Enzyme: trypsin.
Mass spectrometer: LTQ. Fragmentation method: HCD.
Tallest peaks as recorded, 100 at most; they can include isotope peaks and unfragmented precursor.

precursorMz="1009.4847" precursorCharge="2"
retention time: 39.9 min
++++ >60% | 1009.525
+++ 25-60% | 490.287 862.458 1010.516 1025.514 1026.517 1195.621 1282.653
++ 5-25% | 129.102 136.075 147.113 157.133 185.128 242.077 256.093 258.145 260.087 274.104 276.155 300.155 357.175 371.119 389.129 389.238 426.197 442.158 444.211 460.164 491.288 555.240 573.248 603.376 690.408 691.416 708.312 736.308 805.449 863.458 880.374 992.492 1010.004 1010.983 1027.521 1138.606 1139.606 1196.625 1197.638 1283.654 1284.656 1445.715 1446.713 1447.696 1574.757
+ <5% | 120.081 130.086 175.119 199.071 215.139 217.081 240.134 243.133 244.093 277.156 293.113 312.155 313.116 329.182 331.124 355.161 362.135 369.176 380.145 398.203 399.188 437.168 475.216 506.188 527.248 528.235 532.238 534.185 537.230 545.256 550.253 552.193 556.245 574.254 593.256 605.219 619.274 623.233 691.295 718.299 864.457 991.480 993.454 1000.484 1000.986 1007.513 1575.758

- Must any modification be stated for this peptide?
  No reportable modification.

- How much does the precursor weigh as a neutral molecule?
  It comes to 2016.955 Da, via (m/z − 1.00728) × 2.

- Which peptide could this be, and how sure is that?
  LADGSEYSGIYGDSITLEK (firm)

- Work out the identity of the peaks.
  129.102 y1-H2O, 130.086 y1-NH3, 136.075 imm. Y, 147.113 y1, 157.133 a2, 185.128 b2, 199.071 internal SE-H2O, 215.139 internal IT, 217.081 internal SE, 242.077 internal DGS-H2O, 243.133 internal LE, 244.093 internal ADG, 256.093 internal GSE-H2O, 258.145 y2-H2O, 260.087 internal DGS, 274.104 internal GSE, 276.155 y2, 277.156 internal IY, 293.113 internal EY, 300.155 b3, 329.182 a4, 331.124 internal ADGS, 357.175 b4, 362.135 internal SEY-H2O, 380.145 internal SEY, 389.129 internal DGSE, 389.238 y3, 426.197 b5-H2O, 437.168 internal GSEY, 444.211 b5, 490.287 y4, 491.288 y4 iso1, 545.256 a6, 555.240 b6-H2O, 556.245 b6-H2O iso1, 573.248 b6, 574.254 b6 iso1, 603.376 y5, 690.408 y6, 691.416 y6 iso1, 718.299 b7-H2O, 736.308 b7, 862.458 y8, 863.458 y8 iso1, 864.457 y8 iso2, 880.374 b9, 993.454 b10, 1000.484 p-H2O++, 1000.986 p-H2O++ iso1, 1007.513 y9-H2O, 1025.514 y9, 1026.517 y9 iso1, 1027.521 y9 iso2, 1138.606 y10, 1139.606 y10 iso1, 1195.621 y11, 1196.625 y11 iso1, 1197.638 y11 iso2, 1282.653 y12, 1283.654 y12 iso1, 1284.656 y12 iso2, 1445.715 y13, 1446.713 y13 iso1, 1574.757 y14, 1575.758 y14 iso1

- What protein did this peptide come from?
  Homocysteine S-methyltransferase 2 (HMT-2, Q9M1W4), residues 142 to 160 (shared; other genes: 3).

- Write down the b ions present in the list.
  b2, b3, b4, b5, b6, b7, b9 and b10.

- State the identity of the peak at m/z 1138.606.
  At m/z 1138.606 the ion is y10, which denotes the last 10 residues (IYGDSITLEK), charge 1+.